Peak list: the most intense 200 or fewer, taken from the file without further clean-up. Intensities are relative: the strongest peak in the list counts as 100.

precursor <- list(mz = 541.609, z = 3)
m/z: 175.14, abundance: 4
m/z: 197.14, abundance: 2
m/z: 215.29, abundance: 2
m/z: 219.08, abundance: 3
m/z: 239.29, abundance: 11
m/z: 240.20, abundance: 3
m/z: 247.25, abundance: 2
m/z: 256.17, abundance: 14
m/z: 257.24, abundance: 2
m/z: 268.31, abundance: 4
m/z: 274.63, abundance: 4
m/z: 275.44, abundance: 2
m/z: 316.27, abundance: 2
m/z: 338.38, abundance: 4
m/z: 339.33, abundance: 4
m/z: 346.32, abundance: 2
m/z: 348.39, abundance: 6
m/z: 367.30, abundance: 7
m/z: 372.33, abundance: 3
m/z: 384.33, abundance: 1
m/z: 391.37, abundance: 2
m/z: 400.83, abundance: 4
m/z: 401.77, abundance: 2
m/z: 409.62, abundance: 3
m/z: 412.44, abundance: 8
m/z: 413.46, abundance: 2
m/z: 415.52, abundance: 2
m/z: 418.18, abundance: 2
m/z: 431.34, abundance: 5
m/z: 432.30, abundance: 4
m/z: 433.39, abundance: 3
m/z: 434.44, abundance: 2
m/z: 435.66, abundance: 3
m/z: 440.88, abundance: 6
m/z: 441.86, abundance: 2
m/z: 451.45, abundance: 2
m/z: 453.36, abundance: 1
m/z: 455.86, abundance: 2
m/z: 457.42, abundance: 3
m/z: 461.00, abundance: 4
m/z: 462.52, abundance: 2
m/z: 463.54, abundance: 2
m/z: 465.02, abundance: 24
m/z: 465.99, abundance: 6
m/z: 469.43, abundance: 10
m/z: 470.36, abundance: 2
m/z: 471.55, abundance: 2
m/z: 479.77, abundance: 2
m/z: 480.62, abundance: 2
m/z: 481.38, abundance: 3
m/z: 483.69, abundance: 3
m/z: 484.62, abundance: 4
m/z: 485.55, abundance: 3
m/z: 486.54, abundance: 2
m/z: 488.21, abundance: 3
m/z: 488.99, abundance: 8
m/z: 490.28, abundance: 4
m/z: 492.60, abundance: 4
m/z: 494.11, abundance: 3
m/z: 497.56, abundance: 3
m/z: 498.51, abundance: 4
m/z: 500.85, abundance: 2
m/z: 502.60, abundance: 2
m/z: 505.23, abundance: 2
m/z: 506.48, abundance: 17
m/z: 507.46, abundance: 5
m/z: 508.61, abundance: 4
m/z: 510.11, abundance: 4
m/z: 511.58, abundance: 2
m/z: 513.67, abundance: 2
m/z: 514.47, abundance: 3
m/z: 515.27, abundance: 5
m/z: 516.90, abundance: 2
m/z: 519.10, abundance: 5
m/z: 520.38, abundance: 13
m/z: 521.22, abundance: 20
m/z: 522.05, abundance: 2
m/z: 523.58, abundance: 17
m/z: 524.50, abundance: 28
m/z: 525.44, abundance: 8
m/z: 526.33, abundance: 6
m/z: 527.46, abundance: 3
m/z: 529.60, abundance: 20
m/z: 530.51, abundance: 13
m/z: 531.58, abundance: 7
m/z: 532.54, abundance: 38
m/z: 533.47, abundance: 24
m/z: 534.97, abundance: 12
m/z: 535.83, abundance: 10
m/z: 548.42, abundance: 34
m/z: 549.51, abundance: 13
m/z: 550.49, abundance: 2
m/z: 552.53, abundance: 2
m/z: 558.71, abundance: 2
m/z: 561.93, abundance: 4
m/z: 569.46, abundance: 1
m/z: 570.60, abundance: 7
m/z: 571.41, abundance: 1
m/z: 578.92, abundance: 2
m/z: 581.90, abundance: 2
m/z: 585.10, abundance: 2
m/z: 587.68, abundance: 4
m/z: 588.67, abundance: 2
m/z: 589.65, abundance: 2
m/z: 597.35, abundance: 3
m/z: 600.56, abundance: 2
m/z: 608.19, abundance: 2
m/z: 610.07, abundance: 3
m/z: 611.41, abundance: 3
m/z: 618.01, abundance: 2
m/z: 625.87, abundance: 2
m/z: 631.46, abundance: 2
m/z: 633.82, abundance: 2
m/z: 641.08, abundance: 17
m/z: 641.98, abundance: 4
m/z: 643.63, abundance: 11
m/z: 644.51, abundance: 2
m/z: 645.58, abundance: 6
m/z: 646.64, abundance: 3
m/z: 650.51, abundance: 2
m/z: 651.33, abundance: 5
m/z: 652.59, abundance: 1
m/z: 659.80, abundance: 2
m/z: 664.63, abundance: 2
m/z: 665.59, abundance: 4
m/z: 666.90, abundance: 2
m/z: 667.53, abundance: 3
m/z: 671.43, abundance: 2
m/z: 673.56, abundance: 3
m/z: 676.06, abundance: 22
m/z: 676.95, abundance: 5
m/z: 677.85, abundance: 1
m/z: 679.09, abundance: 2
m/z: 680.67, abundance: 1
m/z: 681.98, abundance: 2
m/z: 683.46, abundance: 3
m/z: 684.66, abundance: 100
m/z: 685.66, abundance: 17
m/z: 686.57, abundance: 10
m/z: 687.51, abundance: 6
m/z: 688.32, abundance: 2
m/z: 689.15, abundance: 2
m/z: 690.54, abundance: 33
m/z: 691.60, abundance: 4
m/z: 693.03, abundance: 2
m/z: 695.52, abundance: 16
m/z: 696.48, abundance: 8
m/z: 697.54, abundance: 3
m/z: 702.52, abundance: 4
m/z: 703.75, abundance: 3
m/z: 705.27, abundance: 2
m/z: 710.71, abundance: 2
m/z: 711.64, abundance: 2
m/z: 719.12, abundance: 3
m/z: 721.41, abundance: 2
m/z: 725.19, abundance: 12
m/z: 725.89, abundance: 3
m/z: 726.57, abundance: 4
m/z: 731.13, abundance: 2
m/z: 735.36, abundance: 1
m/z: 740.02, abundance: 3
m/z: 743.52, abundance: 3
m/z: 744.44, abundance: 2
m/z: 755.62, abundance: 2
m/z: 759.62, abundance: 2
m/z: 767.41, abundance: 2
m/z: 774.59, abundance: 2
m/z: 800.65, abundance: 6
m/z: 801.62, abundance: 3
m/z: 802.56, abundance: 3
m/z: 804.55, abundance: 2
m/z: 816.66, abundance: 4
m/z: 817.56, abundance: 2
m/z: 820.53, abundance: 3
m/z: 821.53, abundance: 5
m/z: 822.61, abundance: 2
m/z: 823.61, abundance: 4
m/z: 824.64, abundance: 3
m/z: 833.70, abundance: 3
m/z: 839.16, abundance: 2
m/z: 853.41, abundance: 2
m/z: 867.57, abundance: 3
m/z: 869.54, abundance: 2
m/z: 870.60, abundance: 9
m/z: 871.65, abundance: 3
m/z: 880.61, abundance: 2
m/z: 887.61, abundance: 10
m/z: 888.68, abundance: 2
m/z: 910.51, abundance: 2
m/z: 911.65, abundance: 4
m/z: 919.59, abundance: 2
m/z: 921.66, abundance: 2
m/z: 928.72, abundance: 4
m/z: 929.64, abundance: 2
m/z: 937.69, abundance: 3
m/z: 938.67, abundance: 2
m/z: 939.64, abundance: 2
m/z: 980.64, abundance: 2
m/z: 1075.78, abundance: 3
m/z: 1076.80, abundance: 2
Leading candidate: VRPGFEGGQM(ox)PLYR
Assignment confidence: 99%
Calculated monoisotopic mass: 1621.8035 Da; Cleavages seen: 7 of 13; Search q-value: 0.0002; Precursor neutral mass: 1621.805 Da
Identified fragments: 175.14 -> y1, 239.29 -> b2-NH3, 256.17 -> b2, 465.02 -> b9 2+, 469.43 -> y8 2+, 548.42 -> y4, 549.51 -> y4 iso1, 643.63 -> b12 2+, 684.66 -> y12 2+, 695.52 -> y5, 696.48 -> y5 iso1, 725.19 -> b13 2+, 743.52 -> b7, 744.44 -> b7 iso1

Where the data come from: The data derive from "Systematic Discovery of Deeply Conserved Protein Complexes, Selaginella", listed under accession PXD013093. Biological source: Selaginella moellendorffii. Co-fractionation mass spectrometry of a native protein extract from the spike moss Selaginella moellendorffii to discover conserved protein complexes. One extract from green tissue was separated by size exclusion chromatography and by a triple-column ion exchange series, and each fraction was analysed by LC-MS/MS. The sample: run type: fraction series; material: green tissue; extract: native protein extract, size exclusion chromatography; fraction: SEC fraction 05. The protease used was trypsin. Measurements were performed with Orbitrap Fusion Lumos as the instrument. Fragments were measured at unit resolution, so match them within 0.5 m/z.